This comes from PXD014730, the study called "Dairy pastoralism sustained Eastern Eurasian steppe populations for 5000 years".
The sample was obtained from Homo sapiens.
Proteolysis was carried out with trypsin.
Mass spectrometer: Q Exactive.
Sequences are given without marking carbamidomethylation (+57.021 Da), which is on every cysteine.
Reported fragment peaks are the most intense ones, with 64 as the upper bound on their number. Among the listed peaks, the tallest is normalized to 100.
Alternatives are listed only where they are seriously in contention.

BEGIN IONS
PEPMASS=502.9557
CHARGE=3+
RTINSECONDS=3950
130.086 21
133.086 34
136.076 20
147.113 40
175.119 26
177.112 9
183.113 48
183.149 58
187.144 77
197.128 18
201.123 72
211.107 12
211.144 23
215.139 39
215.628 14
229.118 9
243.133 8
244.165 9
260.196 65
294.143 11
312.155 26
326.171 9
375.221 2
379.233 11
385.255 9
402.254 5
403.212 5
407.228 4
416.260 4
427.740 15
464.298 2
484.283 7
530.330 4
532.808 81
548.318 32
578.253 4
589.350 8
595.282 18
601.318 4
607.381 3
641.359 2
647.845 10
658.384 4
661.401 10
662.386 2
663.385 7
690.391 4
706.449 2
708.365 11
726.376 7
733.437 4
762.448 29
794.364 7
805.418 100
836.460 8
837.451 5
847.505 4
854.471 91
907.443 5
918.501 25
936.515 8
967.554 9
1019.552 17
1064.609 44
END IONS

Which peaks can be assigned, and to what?
m/z 147.11: y1
m/z 260.20: y2
m/z 375.22: y3
m/z 601.32: y5
m/z 854.47: y7
m/z 427.74: y7(2+)
m/z 967.55: y8
m/z 484.28: y8(2+)
m/z 1064.61: y9
m/z 532.81: y9(2+)
m/z 589.35: y10(2+)
m/z 229.12: b2
m/z 130.09: y1-17
m/z 836.46: y7-18
m/z 837.45: y7-17
m/z 211.11: b2-18
m/z 312.16: b3-18
m/z 201.12: a2
m/z 183.15: int LP-28
m/z 187.14: int TL-28
m/z 197.13: int TL-18
m/z 211.14: int LP
m/z 215.14: int TL
m/z 464.30: int PLPR
m/z 595.28: int PRPQ(+0.98)D
m/z 690.39: int PLPRPQ(+0.98)
m/z 708.37: int PRPQ(+0.98)DL

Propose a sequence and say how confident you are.
1) EVTLPLPRPQ(+0.98)DLK: 95%

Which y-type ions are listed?
y1, y2, y3, y5, y7, y8, y9 and y10.